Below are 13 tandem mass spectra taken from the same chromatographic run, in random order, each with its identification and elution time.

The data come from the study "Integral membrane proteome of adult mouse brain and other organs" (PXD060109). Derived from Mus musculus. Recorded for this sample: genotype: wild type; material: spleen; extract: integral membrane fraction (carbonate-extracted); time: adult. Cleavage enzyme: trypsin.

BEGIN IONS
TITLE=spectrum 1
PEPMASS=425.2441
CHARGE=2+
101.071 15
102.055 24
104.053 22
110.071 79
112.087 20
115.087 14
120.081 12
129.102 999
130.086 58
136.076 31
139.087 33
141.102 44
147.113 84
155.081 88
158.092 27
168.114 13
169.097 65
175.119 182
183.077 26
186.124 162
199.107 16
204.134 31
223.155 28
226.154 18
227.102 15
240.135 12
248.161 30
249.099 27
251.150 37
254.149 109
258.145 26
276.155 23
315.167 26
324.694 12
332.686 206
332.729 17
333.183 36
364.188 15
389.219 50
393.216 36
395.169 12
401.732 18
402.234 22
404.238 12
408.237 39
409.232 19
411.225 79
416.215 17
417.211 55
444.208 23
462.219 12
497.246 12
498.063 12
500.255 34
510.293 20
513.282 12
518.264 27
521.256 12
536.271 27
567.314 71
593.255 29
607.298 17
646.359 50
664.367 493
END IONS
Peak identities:
147.113 → y1
248.161 → y2
411.225 → y3
510.293 → y4
567.314 → y5
664.367 → y6
332.686 → y6(2+)
186.124 → b2
129.102 → y1-H2O
130.086 → y1-NH3
393.216 → y3-H2O
646.359 → y6-H2O
168.114 → b2-H2O
169.097 → b2-NH3
254.149 → internal PGV
364.188 → internal VYT
417.211 → internal PGVY
518.264 → internal PGVYT
136.076 → imm. Y
Call: GKPGVYTK
Est. probability: 99%
Retention time: 17.4 min

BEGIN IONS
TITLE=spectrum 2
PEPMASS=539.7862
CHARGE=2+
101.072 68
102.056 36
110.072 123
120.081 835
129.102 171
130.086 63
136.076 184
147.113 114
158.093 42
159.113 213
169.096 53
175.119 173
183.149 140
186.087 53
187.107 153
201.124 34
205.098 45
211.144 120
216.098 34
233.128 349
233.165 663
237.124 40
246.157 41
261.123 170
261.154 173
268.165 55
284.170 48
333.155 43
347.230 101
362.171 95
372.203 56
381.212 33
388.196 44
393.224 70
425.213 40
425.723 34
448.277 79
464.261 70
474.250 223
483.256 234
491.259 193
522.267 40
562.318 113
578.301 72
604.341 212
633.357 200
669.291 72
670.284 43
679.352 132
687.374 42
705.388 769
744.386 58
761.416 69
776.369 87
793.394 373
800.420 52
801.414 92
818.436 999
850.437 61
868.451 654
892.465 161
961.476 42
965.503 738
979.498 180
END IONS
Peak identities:
175.119 → y1
246.157 → y2
393.224 → y3
464.261 → y4
578.301 → y5
679.352 → y6
793.394 → y7
892.465 → y8
979.498 → y9
187.107 → b2
158.093 → y1-NH3
776.369 → y7-NH3
388.196 → y7-H2O(2+)
961.476 → y9-H2O
169.096 → b2-H2O
268.165 → b3-H2O
483.256 → b5-H2O
159.113 → a2
333.155 → internal NAF
120.081 → imm. F
Call: VSVNTNAFAR
Est. probability: 99%
Another precursor seems to contribute: IFGQANTSLK, charge 2, m/z 539.80; its peaks: y1 147.113, y3 347.230, y4 448.277, y5 562.318, y6 633.357, y7 761.416, y8 818.436, y9 965.503
Retention time: 62.4 min

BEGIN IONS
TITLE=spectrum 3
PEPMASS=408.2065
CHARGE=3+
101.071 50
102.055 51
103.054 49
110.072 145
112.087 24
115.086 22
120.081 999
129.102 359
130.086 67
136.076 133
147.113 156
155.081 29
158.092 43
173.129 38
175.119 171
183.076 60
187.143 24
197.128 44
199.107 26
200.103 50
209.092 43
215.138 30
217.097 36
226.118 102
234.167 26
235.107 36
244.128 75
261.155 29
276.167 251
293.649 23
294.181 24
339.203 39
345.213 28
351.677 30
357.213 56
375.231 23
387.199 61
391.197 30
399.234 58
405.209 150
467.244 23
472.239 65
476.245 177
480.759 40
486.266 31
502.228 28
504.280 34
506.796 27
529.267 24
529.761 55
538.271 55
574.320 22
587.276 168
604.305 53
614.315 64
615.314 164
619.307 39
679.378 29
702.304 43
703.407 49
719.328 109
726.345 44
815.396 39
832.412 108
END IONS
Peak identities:
175.119 → y1
276.167 → y2
405.209 → y3
476.245 → y4
604.305 → y5
719.328 → y6
832.412 → y7
480.759 → y8(2+)
538.271 → y9(2+)
391.197 → b3
504.280 → b4
619.307 → b5
158.092 → y1-NH3
387.199 → y3-H2O
587.276 → y5-NH3
293.649 → y5-H2O(2+)
702.304 → y6-NH3
529.267 → y9-H2O(2+)
529.761 → y9-NH3(2+)
486.266 → b4-H2O
244.128 → b4-NH3(2+)
235.107 → a2
200.103 → internal QA
357.213 → internal DKL
472.239 → internal DKLD
101.071 → imm. Q
102.055 → imm. E
112.087 → imm. R-NH3
120.081 → imm. F
Call: FDKLDQAETR
Est. probability: 99%
Retention time: 42.1 min

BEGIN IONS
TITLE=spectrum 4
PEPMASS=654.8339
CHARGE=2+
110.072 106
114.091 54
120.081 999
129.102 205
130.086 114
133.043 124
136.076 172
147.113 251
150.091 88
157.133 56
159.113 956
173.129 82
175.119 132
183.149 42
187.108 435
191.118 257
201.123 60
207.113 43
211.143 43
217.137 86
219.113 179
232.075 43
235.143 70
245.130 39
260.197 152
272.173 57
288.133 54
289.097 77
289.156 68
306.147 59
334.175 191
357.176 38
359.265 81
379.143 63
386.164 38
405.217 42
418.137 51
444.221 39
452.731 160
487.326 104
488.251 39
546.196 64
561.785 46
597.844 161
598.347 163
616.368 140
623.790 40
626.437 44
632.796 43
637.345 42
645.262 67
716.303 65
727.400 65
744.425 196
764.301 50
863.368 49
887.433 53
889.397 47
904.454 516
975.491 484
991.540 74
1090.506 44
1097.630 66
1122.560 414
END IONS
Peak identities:
147.113 → y1
260.197 → y2
359.265 → y3
487.326 → y4
616.368 → y5
744.425 → y6
904.454 → y7
452.731 → y7(2+)
975.491 → y8
488.251 → y8(2+)
1122.560 → y9
561.785 → y9(2+)
187.108 → b2
334.175 → b3
405.217 → b4
129.102 → y1-H2O
130.086 → y1-NH3
727.400 → y6-NH3
887.433 → y7-NH3
444.221 → y7-NH3(2+)
159.113 → a2
191.118 → internal FA-CO
219.113 → internal FA
232.075 → internal AC(cam)
289.097 → internal C(cam)Q
357.176 → internal EQV
379.143 → internal FAC(cam)
386.164 → internal QEQ
418.137 → internal C(cam)QE
546.196 → internal C(cam)QEQ
120.081 → imm. F
133.043 → imm. C(cam)
Call: SVFAC(cam)QEQVLK
Est. probability: 99%
Retention time: 75.9 min

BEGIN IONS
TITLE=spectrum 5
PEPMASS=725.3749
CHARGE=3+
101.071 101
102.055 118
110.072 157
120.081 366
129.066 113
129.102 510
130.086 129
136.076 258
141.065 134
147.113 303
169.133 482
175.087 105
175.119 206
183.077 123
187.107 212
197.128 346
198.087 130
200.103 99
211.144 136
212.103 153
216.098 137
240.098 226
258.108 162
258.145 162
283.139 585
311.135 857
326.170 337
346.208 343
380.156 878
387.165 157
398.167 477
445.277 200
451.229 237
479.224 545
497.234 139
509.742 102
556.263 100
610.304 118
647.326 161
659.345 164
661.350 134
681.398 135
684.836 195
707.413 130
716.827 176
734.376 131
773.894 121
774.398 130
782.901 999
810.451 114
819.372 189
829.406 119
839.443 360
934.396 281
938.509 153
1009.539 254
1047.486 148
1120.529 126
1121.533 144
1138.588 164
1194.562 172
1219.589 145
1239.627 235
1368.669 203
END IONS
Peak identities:
147.113 → y1
346.208 → y3
445.277 → y4
681.398 → y6
810.451 → y7
938.509 → y8
1009.539 → y9
1138.588 → y10
1239.627 → y11
1368.669 → y12
684.836 → y12(2+)
734.376 → y13(2+)
782.901 → y14(2+)
839.443 → y15(2+)
183.077 → b2
240.098 → b3
311.135 → b4
398.167 → b5
497.234 → b6
129.102 → y1-H2O
130.086 → y1-NH3
258.145 → y2-NH3
773.894 → y14-H2O(2+)
380.156 → b5-H2O
479.224 → b6-H2O
1219.589 → b13-NH3
212.103 → a3
283.139 → a4
129.066 → internal AG
169.133 → internal PV-CO
187.107 → internal SV
197.128 → internal PV
198.087 → internal GAS-H2O
200.103 → internal AQ
211.144 → internal LP
216.098 → internal GAS
326.170 → internal PVE
556.263 → internal PVETE
101.071 → imm. Q
102.055 → imm. E
110.072 → imm. H
774.398 → y14-H2O(2+) 13C
Call: (pyro)-QAGASVLPVETEAQEHVVAQK
Est. probability: 99%
Another precursor seems to contribute: EQFLDGDAWTNR, charge 2, m/z 726.33; its peaks: y1 175.119, b2 258.108, y5 647.326, y7 819.372, y8 934.396, y9 1047.486
Retention time: 93.8 min

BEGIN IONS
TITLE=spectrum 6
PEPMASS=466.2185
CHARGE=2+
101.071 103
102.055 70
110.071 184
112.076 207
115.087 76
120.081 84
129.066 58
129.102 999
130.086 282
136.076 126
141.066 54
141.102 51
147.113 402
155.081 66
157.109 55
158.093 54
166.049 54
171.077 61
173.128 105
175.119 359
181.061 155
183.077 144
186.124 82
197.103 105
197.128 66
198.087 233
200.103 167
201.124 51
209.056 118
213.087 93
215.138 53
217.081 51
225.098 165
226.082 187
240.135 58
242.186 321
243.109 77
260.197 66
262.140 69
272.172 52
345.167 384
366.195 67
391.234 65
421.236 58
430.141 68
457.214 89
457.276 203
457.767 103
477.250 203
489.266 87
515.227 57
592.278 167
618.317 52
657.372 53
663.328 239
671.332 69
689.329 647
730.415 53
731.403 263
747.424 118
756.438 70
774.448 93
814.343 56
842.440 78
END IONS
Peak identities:
147.113 → y1
260.197 → y2
477.250 → y4
592.278 → y5
689.329 → y6
345.167 → y6(2+)
243.109 → b2
129.102 → y1-H2O
130.086 → y1-NH3
242.186 → y2-H2O
225.098 → b2-H2O
226.082 → b2-NH3
101.071 → a1
457.214 → precursor-H2O(2+)
430.141 → internal PDGC(cam)
Call: QNPDGC(cam)LK
Est. probability: 99%
Retention time: 26.1 min

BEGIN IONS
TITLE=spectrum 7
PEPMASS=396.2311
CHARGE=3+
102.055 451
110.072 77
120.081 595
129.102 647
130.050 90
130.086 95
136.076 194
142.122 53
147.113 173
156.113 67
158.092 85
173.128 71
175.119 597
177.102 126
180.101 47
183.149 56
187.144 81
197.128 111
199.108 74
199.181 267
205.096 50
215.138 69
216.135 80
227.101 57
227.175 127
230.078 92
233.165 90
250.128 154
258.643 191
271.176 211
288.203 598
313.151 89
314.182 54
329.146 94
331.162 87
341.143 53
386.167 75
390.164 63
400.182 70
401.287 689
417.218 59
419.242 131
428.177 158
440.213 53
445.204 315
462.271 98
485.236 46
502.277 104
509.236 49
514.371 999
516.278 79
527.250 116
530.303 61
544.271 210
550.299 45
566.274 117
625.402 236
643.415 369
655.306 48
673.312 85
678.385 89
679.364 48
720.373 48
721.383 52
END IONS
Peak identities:
175.119 → y1
288.203 → y2
401.287 → y3
514.371 → y4
643.415 → y5
216.135 → b2
331.162 → b3
445.204 → b4
544.271 → b5
673.312 → b6
158.092 → y1-NH3
271.176 → y2-NH3
625.402 → y5-H2O
199.108 → b2-NH3
313.151 → b3-H2O
428.177 → b4-NH3
527.250 → b5-NH3
655.306 → b6-H2O
516.278 → a5
199.181 → internal LI-CO
227.175 → internal LI
230.078 → internal DN
329.146 → internal DNV
102.055 → imm. E
Call: SKDNVELILR
Est. probability: 98%
Retention time: 70.3 min

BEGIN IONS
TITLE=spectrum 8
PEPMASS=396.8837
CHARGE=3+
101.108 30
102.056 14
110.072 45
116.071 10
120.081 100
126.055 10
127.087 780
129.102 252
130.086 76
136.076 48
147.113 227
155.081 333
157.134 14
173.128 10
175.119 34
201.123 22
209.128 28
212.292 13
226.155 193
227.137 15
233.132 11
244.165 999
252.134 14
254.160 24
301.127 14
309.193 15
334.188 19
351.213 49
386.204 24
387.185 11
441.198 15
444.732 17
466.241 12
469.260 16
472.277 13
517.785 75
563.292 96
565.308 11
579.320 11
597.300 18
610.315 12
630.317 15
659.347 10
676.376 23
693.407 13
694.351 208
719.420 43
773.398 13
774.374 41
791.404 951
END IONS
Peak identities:
147.113 → y1
244.165 → y2
472.277 → y4
469.260 → y8(2+)
517.785 → y9(2+)
155.081 → b2
252.134 → b3
129.102 → y1-H2O
130.086 → y1-NH3
226.155 → y2-H2O
227.137 → y2-NH3
127.087 → a2
254.160 → internal PR
351.213 → internal PPR
441.198 → internal PDLD
466.241 → internal PRPD
563.292 → internal PPRPD
676.376 → internal PPRPDL
694.351 → internal PRPDLD
101.108 → imm. K
Call: GPPPRPDLDPK
Est. probability: 99%
Retention time: 45.5 min

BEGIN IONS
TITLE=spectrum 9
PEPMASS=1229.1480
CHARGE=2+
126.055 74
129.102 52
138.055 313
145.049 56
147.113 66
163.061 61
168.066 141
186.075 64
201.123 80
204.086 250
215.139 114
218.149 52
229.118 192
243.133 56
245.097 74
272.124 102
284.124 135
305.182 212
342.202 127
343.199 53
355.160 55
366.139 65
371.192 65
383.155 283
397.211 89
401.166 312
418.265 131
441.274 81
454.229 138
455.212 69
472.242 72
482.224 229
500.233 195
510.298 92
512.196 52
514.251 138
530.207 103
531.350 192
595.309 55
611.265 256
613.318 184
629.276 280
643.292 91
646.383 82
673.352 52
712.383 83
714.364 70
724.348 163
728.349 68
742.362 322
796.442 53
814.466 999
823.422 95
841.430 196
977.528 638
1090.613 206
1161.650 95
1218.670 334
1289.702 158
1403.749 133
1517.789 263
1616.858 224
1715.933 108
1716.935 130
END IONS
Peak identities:
147.113 → y1
218.149 → y2
305.182 → y3
418.265 → y4
531.350 → y5
814.466 → y8
977.528 → y9
1090.613 → y10
1161.650 → y11
1218.670 → y12
1289.702 → y13
1403.749 → y14
1517.789 → y15
1616.858 → y16
1715.933 → y17
229.118 → b2
401.166 → b4
500.233 → b5
629.276 → b6
742.362 → b7
841.430 → b8
129.102 → y1-H2O
383.155 → b4-H2O
482.224 → b5-H2O
611.265 → b6-H2O
724.348 → b7-H2O
823.422 → b8-H2O
201.123 → a2
472.242 → a5
714.364 → a7
215.139 → internal EI-CO
243.133 → internal EI
272.124 → internal VGD
284.124 → internal PAD
342.202 → internal VEI
371.192 → internal VGDV
1716.935 → y17 13C
Call: EVGDVEIVVNNAGAIYPADLLSAK
Est. probability: 99%
Retention time: 134.2 min

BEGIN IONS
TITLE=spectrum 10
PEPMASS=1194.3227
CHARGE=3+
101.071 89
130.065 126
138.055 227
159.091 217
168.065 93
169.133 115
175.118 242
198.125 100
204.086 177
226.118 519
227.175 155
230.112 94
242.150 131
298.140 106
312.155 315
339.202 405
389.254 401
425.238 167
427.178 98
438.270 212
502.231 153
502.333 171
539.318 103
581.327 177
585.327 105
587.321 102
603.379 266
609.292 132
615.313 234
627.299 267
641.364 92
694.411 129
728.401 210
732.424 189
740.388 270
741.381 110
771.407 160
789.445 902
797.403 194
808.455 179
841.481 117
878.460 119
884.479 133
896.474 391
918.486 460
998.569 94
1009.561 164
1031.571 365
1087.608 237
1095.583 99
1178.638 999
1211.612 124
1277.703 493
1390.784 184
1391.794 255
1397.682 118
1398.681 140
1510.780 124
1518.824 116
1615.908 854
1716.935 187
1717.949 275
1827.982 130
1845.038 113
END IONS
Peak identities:
175.118 → y1
389.254 → y3
502.333 → y4
603.379 → y5
732.424 → y6
789.445 → y7
918.486 → y8
1031.571 → y9
1178.638 → y10
1277.703 → y11
1390.784 → y12
1518.824 → y13
1615.908 → y14
808.455 → y14(2+)
1716.935 → y15
1845.038 → y16
627.299 → b6
740.388 → b7
797.403 → b8
896.474 → b9
1009.561 → b10
1211.612 → b12
1397.682 → b13
1510.780 → b14
1827.982 → y16-NH3
298.140 → b3-H2O
609.292 → b6-H2O
878.460 → b9-H2O
198.125 → internal PQ-CO
226.118 → internal PQ
227.175 → internal LL
230.112 → internal QT
242.150 → internal LQ
312.155 → internal DPV
339.202 → internal PQL
425.238 → internal PVDL
438.270 → internal PQLV
502.231 → internal ISDW
581.327 → internal PVDLGV
101.071 → imm. Q
159.091 → imm. W
1391.794 → y12 13C
1398.681 → b13 13C
1717.949 → y15 13C
Call: LSDPVDLGVISDWLLLQTPQLVFLEGETITLR
Est. probability: 99%
Retention time: 152.4 min

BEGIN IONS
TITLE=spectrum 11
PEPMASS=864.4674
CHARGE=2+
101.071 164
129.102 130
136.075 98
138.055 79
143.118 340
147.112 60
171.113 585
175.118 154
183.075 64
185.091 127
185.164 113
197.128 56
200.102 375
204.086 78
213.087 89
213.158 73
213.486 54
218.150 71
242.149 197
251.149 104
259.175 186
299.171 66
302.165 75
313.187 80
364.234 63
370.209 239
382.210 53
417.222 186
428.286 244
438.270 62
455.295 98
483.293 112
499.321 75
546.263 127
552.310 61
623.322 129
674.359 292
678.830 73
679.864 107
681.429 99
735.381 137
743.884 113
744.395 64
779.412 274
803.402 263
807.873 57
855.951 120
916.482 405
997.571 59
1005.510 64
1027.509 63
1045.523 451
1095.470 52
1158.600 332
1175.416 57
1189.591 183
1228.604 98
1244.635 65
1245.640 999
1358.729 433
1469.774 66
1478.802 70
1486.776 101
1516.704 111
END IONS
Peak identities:
175.118 → y1
417.222 → y3
546.263 → y4
674.359 → y5
803.402 → y6
916.482 → y7
1045.523 → y8
1158.600 → y9
1245.640 → y10
623.322 → y10(2+)
1358.729 → y11
679.864 → y11(2+)
1486.776 → y12
743.884 → y12(2+)
779.412 → y13(2+)
171.113 → b2
242.149 → b3
370.209 → b4
483.293 → b5
1027.509 → y8-H2O
1228.604 → y10-NH3
1469.774 → y12-NH3
735.381 → y12-NH3(2+)
552.310 → b6-H2O
143.118 → a2
455.295 → a5
855.951 → precursor-NH3(2+)
200.102 → internal AQ
299.171 → internal VAQ
313.187 → internal AQL
101.071 → imm. Q
Call: AVAQLSLELEKEQNR
Est. probability: 99%
Retention time: 78.9 min

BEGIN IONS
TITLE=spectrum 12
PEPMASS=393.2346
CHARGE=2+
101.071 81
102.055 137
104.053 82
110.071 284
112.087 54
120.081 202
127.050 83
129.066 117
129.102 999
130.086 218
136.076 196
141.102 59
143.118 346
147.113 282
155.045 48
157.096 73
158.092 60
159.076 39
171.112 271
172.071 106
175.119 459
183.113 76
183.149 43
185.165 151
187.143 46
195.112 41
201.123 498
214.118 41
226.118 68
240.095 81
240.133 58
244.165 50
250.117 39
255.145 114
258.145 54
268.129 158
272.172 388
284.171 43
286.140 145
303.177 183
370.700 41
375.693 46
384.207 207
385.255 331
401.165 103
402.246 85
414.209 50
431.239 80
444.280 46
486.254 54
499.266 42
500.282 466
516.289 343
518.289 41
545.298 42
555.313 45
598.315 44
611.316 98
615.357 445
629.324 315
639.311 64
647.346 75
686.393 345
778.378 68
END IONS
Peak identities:
175.119 → y1
303.177 → y2
402.246 → y3
516.289 → y4
615.357 → y5
686.393 → y6
171.112 → b2
158.092 → y1-NH3
499.266 → y4-NH3
143.118 → a2
101.071 → imm. Q
112.087 → imm. R-NH3
Call: VAVNVQR
Est. probability: 99%
Retention time: 34.4 min

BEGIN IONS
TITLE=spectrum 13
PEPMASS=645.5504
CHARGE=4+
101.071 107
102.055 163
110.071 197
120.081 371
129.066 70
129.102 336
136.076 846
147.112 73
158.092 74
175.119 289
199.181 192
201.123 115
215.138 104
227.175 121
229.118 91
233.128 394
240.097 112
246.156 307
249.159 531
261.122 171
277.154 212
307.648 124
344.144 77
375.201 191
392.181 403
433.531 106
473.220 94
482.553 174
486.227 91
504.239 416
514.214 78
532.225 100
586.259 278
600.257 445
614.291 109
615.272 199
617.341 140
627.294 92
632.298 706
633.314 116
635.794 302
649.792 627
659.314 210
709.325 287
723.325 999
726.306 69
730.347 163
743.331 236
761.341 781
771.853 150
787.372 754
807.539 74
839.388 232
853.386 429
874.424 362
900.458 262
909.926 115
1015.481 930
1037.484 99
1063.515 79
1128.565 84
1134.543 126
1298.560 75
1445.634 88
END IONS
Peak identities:
175.119 → y1
246.156 → y2
375.201 → y3
504.239 → y4
632.298 → y5
761.341 → y6
874.424 → y7
1037.484 → y8
1134.543 → y9
839.388 → y13(2+)
600.257 → b9(2+)
649.792 → b10(2+)
433.531 → b10(3+)
1445.634 → b11
723.325 → b11(2+)
482.553 → b11(3+)
771.853 → b12(2+)
853.386 → b13(2+)
909.926 → b14(2+)
158.092 → y1-NH3
486.227 → y4-H2O
614.291 → y5-H2O
615.272 → y5-NH3
307.648 → y5-H2O(2+)
743.331 → y6-H2O
215.138 → internal IT
233.128 → internal PY-CO
261.122 → internal PY
101.071 → imm. Q
102.055 → imm. E
110.071 → imm. H
120.081 → imm. F
136.076 → imm. Y
Call: KITDC(cam)FHC(cam)HVFPYLEQEEAR
Est. probability: 99%
Another precursor seems to contribute: YLDLGAYYSAR, charge 2, m/z 646.32; its peaks: b2 277.154, b3 392.181, y5 659.314, y6 730.347, y7 787.372, y8 900.458, y9 1015.481, y10 1128.565
Retention time: 98.7 min